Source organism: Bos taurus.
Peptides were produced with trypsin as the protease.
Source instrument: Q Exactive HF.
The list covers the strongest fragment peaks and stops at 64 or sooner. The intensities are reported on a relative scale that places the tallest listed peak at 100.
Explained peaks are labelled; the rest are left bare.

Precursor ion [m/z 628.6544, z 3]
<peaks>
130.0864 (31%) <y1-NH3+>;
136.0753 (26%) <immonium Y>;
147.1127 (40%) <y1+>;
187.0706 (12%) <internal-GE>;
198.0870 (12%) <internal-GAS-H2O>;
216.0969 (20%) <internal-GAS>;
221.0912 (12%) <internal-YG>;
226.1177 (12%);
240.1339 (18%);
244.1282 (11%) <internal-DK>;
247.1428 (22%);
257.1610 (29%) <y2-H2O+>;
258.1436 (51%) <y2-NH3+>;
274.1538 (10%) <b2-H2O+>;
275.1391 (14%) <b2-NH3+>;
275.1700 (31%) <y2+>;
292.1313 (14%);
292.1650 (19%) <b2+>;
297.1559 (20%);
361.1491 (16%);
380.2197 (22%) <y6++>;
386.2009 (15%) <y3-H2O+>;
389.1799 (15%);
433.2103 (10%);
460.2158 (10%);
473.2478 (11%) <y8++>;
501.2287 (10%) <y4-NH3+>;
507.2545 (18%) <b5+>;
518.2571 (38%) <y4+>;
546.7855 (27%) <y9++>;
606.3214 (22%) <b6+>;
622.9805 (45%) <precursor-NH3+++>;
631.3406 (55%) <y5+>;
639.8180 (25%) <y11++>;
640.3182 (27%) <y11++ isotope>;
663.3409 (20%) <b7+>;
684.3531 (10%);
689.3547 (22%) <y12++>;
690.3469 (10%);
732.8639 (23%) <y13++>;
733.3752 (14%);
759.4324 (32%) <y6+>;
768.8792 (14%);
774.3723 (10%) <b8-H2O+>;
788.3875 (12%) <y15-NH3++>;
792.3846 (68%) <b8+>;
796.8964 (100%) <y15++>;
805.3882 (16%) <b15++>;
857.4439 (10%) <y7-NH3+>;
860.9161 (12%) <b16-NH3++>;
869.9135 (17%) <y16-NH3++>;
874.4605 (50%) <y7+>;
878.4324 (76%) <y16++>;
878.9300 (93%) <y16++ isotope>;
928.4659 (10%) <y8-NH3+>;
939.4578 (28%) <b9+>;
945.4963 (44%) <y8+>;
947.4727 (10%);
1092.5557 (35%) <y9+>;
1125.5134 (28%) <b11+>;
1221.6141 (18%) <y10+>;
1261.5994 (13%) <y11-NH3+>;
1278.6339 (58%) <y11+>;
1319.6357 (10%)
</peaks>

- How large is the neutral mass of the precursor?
  It comes to 1882.941 Da, via (m/z − 1.00728) × 3.

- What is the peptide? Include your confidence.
  KYGASVGEFADKLNEQK [high]

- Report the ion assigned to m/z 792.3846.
  Ion b8+ is the peak at m/z 792.3846: the first 8 residues (KYGASVGE), charge 1+.

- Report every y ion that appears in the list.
  y1, y2, y4, y5, y6, y7, y8, y9, y10, y11, y12, y13, y15 and y16.

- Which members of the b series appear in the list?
  b2, b5, b6, b7, b8, b9, b11 and b15.